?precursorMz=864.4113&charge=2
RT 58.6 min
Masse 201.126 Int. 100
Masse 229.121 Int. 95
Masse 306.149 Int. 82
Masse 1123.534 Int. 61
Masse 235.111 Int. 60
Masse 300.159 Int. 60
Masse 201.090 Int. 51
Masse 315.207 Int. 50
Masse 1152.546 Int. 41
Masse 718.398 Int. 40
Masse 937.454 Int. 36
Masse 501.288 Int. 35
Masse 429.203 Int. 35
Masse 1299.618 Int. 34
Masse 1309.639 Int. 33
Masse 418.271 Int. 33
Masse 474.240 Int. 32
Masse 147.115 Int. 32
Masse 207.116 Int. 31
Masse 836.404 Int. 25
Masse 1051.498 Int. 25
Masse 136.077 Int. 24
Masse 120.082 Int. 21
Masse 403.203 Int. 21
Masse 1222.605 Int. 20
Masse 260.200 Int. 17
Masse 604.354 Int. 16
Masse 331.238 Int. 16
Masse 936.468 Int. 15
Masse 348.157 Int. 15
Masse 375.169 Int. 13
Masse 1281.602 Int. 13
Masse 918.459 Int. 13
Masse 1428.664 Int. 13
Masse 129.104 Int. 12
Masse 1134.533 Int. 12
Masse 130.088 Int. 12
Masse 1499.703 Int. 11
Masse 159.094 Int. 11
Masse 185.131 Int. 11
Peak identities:
ion	m/z
y1	147.12
y2	260.20
y3	331.24
y4	418.27
y5	604.35
y6	718.40
y7	936.47
y8	1051.50
y9	1152.55
y10	1299.62
y11	1428.66
y12	1499.70
b2	229.12
b3	300.16
b4	429.20
y1-H2O	129.10
y1-NH3	130.09
y7-H2O	918.46
y9-H2O	1134.53
y10-H2O	1281.60
a2	201.13
internal IA	185.13
internal AE	201.09
internal AEF	348.16
immonium F	120.08
immonium W	159.09
Candidate peptides:
* DIAEFTDW[Dioxidation]NWSALK (confidence 90%)
Modified residues: dioxidation on W8
Formula: C79H110N18O26
Intensity explained: 59%
Precursor neutral mass: 1726.808 Da
Residues whose order the peaks leave open: D1-I2

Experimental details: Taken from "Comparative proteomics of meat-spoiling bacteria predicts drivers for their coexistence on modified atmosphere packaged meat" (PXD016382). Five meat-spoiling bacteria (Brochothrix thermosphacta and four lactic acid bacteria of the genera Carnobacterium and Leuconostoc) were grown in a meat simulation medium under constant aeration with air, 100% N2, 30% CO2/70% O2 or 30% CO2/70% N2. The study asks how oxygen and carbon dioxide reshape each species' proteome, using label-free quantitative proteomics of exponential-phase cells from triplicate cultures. Conditions of this sample: material: bacterial cells; medium: meat simulation medium; time: exponential growth phase. The proteins underwent trypsin digestion. MS instrument: Q Exactive HF-X | fragmentation: HCD.